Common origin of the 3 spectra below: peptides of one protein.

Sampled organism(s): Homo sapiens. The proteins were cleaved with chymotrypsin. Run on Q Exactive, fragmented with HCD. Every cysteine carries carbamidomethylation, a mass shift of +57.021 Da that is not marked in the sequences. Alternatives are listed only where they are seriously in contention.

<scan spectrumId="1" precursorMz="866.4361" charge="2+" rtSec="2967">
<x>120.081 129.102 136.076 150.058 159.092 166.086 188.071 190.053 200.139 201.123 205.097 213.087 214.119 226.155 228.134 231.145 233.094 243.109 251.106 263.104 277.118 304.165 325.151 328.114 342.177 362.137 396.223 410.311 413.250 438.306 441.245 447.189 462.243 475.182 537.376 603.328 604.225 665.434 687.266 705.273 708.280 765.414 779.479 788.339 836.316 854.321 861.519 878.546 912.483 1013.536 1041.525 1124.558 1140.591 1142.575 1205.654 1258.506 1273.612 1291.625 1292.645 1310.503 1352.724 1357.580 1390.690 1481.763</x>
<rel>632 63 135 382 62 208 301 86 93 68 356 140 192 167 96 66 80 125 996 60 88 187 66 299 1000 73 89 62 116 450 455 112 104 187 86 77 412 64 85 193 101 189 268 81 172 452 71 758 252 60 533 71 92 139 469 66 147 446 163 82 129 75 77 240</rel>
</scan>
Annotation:
150.058	y1+
251.106	y2+
854.321	y7+
1291.625	y11+
1390.690	y12+
214.119	b2+
342.177	b3+
441.245	b4+
779.479	b7+
878.546	b8+
1205.654	b11+
603.328	b11++
1352.724	b12+
1481.763	b13+
233.094	y2-H2O+
362.137	y3-H2O+
836.316	y7-H2O+
1273.612	y11-H2O+
325.151	b3-NH3+
861.519	b8-NH3+
413.250	a4+
200.139	internal-QV-CO
213.087	internal-PD
226.155	internal-PK
228.134	internal-QV
243.109	internal-NQ
263.104	internal-DF
277.118	internal-FE
328.114	internal-PDD
438.306	internal-VPKI
475.182	internal-PDDF
604.225	internal-PDDFE
705.273	internal-PDDFET
120.081	imm. F
Top candidate: VNQVPKIVPDDFETM
Reliability: 99%

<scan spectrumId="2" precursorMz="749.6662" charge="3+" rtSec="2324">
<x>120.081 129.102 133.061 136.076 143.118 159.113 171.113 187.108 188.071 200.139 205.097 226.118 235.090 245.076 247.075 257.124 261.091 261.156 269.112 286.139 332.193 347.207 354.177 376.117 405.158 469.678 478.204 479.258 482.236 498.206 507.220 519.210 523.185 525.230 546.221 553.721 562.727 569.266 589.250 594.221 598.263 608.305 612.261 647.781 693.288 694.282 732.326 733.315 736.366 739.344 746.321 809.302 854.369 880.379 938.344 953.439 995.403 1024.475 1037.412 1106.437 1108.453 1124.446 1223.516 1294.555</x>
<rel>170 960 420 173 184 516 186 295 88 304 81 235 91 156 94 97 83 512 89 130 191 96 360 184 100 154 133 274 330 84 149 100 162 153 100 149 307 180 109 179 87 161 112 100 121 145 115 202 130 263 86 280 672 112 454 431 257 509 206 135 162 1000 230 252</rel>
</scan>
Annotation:
133.061	y1+
261.156	y2+
332.193	y3+
479.258	y4+
608.305	y5+
739.344	y6+
854.369	y7+
953.439	y8+
1024.475	y9+
187.108	b2+
880.379	b8+
995.403	b9+
498.206	b9++
1124.446	b10+
562.727	b10++
1223.516	b11+
612.261	b11++
1294.555	b12+
647.781	b12++
1106.437	b10-H2O+
553.721	b10-H2O++
746.321	b14-NH3++
159.113	a2+
143.118	internal-VA-CO
171.113	internal-VA
200.139	internal-AK
245.076	internal-ED
247.075	internal-DM
261.091	internal-ME
286.139	internal-AVD
347.207	internal-FAK
376.117	internal-DME
478.204	internal-PHNE
523.185	internal-DMEF
694.282	internal-PHNESE
120.081	imm. F
Top candidate: SVPHNESEDEVAVDMEFAKN
Reliability: 99%

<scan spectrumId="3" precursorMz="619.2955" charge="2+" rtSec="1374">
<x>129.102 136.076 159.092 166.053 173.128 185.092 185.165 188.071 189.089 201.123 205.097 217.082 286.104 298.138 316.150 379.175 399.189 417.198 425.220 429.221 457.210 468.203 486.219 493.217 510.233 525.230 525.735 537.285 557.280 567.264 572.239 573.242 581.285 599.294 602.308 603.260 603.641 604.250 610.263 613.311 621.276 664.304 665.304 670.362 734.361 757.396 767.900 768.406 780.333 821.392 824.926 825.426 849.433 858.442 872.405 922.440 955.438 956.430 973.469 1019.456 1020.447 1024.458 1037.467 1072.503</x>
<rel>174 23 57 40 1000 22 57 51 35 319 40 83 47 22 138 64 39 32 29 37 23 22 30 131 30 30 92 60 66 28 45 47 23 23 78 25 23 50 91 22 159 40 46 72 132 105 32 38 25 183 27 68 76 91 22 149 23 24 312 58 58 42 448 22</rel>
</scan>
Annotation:
166.053	y1+
379.175	y3+
493.217	y4+
621.276	y5+
734.361	y6+
821.392	y7+
922.440	y8+
1037.467	y9+
201.123	b2+
316.150	b3+
417.198	b4+
429.221	y4-CH4SO+
557.280	y5-CH4SO+
604.250	y5-NH3+
670.362	y6-CH4SO+
757.396	y7-CH4SO+
858.442	y8-CH4SO+
973.469	y9-CH4SO+
1019.456	y9-H2O+
1020.447	y9-NH3+
510.233	y9-H2O++
298.138	b3-H2O+
399.189	b4-H2O+
486.219	b5-H2O+
173.128	a2+
189.089	internal-TS
217.082	internal-DT
Top candidate: TVDTSLQNGRM(+15.99)
Reliability: 99%

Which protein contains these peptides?
Eukaryotic translation initiation factor 3 subunit F (EIF3F, O00303).

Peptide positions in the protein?
SVPHNESEDEVAVDMEFAKN (136-155), TVDTSLQNGRM (201-211), VNQVPKIVPDDFETM (312-326).

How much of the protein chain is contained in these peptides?
Out of 357 residues, 46; that is 13%.